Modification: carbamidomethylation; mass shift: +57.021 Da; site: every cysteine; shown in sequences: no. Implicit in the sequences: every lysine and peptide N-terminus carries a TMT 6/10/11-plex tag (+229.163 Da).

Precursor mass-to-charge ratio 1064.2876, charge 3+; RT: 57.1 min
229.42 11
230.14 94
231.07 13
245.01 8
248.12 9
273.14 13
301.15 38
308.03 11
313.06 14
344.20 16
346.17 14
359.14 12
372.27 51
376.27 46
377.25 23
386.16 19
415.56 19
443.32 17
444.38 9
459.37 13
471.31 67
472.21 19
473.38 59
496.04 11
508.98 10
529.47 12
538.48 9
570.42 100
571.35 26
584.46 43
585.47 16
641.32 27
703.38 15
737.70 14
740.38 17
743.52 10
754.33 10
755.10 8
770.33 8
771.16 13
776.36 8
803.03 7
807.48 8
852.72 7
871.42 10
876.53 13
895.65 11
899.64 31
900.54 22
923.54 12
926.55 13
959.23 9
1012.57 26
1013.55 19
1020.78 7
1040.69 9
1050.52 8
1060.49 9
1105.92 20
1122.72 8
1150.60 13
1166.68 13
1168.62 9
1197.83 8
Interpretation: AAVLWELHKPFTIEDIEVAPPK
Conf.: almost certain, 99%
Alternative assignments: none found
Modified residues: only the fixed ones; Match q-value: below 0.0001; Taxon: Mus musculus; Neutral mass: 3189.841 Da
What each peak is: 570.42 -> y3+, 471.31 -> b3+, 473.38 -> y2+, 372.27 -> b2+, 376.27 -> y1+, 584.46 -> b4+, 301.15 -> b1+, 899.64 -> b6+, 641.32 -> y4+, 1012.57 -> b7+, 571.35 -> y3+ iso1, 900.54 -> b6+ iso1, 472.21 -> b3+ iso1, 1013.55 -> b7+ iso1, 443.32 -> a3+, 740.38 -> y5+, 585.47 -> b4+ iso1, 344.20 -> a2+, 926.55 -> b12++, 273.14 -> a1+, 770.33 -> b5+

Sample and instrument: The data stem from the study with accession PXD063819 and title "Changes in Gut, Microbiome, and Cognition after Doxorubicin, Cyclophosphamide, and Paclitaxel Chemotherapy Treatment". In terms of species, the sample is from Mus musculus. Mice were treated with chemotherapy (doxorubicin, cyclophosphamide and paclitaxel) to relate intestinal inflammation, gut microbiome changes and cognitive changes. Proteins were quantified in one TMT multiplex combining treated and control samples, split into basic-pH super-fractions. The protease used was trypsin. Instrument of acquisition: Orbitrap Eclipse. Fragment tolerance: 0.5 m/z.